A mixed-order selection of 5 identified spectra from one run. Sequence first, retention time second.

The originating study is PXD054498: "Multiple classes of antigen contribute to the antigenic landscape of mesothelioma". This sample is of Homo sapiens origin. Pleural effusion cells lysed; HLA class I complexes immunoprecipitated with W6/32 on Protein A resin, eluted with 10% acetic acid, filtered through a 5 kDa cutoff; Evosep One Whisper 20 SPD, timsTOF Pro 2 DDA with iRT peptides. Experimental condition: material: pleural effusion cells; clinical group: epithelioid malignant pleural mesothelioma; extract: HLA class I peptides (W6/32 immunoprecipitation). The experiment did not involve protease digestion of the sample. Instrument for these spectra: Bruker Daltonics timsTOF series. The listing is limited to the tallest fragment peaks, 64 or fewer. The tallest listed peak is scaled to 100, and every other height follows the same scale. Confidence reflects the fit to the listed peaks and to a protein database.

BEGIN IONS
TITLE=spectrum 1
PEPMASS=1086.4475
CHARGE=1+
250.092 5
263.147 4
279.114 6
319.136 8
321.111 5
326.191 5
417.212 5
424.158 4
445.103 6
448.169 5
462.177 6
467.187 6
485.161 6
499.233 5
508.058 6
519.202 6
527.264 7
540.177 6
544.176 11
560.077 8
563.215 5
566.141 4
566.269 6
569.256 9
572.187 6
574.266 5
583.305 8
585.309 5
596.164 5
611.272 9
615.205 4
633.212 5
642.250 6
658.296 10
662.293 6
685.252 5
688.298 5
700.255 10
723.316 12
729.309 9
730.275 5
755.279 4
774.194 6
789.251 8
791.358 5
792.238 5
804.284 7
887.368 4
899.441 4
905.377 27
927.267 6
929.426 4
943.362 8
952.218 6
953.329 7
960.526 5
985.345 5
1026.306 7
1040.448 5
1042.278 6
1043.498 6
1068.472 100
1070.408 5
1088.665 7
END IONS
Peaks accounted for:
mz,ion
319.14,y2
448.17,y3
723.32,y6
905.38,b8
887.37,b8-18
1068.47,prec-18
Putative peptide: FTDAGFEHY (confident)
RT: 20.7 min

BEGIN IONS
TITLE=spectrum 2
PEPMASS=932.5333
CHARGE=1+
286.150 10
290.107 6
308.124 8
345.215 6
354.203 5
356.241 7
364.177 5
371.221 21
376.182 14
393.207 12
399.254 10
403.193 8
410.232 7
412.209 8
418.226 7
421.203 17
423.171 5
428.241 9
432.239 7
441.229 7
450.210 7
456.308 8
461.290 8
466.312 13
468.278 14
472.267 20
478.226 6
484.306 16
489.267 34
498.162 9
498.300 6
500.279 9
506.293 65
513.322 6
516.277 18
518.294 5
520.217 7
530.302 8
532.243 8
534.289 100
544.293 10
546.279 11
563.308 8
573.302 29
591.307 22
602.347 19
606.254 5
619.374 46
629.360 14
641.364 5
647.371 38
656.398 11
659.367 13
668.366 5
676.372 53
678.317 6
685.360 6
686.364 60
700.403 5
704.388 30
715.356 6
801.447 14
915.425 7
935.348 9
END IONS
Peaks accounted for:
mz,ion
399.25,y4
656.40,y7
364.18,b3
421.20,b4
534.29,b5
647.37,b6
704.39,b7
801.45,b8
403.19,b4-18
516.28,b5-18
629.36,b6-18
686.36,b7-18
393.21,a4
506.29,a5
619.37,a6
290.11,YSG-18 internal
308.12,YSG internal
371.22,SGLI internal
Putative peptide: LYSGLIGPL (fairly confident); SVFSLGLPL (doubtful)
More than one peptide fits the precursor and some of the fragments.
RT: 52.5 min

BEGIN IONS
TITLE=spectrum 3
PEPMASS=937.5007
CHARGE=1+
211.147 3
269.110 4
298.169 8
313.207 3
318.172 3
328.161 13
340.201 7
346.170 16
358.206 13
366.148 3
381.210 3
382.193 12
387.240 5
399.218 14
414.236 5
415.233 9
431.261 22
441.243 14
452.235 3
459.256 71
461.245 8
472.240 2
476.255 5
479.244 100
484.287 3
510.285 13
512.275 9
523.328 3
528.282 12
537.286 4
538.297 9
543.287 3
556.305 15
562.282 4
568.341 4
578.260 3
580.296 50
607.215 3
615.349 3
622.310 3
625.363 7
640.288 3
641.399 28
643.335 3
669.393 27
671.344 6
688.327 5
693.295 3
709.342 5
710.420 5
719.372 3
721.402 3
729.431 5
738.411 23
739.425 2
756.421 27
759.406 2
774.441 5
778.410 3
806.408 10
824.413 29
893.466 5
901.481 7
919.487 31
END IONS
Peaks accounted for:
mz,ion
269.11,y2
382.19,y3
479.24,y4
580.30,y5
824.41,y7
211.15,b2
358.21,b3
459.26,b4
556.31,b5
669.39,b6
756.42,b7
461.25,y4-18
562.28,y5-18
709.34,y6-18
806.41,y7-18
441.24,b4-18
538.30,b5-18
738.41,b7-18
431.26,a4
641.40,a6
919.49,prec-18
298.17,PLS internal
328.16,PFT-18 internal
346.17,PFT internal
399.22,TPLS internal
643.34,PFTPLS internal
739.43,b7-18+i
Putative peptide: LPFTPLSY (confident)
RT: 49.6 min

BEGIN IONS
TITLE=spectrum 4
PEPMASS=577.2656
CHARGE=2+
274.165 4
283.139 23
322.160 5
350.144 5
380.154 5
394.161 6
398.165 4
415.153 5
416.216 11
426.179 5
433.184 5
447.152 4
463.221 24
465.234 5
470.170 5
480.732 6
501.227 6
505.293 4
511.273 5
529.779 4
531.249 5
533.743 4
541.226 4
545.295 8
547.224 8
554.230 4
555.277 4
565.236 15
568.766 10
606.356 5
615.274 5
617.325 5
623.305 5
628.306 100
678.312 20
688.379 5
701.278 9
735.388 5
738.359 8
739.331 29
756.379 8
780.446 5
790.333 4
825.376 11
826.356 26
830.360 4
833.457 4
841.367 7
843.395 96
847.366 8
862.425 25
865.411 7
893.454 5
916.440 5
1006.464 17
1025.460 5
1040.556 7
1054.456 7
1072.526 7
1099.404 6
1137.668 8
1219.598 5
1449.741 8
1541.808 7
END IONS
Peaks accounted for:
mz,ion
416.22,y3
531.25,y4
628.31,y5
756.38,y6
843.40,y7
1006.46,y8
398.17,b3
623.31,b5
738.36,y6-18
739.33,y6-17
825.38,y7-18
826.36,y7-17
380.15,b3-18
283.14,a2
568.77,prec-17(2+)
350.14,PDH internal
463.22,PDHL internal
Putative peptide: FYSQPDHLF (confident)
RT: 32.2 min

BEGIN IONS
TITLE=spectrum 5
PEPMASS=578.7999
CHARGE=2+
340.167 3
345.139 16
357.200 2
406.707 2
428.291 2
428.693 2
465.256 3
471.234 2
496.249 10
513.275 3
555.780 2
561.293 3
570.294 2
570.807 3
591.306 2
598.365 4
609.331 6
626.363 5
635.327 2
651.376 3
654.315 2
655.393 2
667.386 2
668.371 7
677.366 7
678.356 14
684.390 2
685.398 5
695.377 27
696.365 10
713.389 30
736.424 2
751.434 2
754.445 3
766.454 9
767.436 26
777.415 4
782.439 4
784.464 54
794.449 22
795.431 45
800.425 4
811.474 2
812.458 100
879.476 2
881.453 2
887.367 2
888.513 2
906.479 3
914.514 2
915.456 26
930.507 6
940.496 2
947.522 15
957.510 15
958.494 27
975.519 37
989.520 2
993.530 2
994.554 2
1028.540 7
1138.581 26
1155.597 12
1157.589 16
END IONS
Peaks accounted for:
mz,ion
345.14,y2
800.43,y6
915.46,y7
1028.54,y8
513.28,b4
626.36,b5
713.39,b6
357.20,b6(2+)
812.46,b7
975.52,b8
496.25,b4-17
609.33,b5-17
695.38,b6-18
696.37,b6-17
794.45,b7-18
795.43,b7-17
957.51,b8-18
958.49,b8-17
598.37,a5
685.40,a6
784.46,a7
947.52,a8
570.29,prec-17(2+)
Putative peptide: QLDRISVYY (confident)
RT: 28.4 min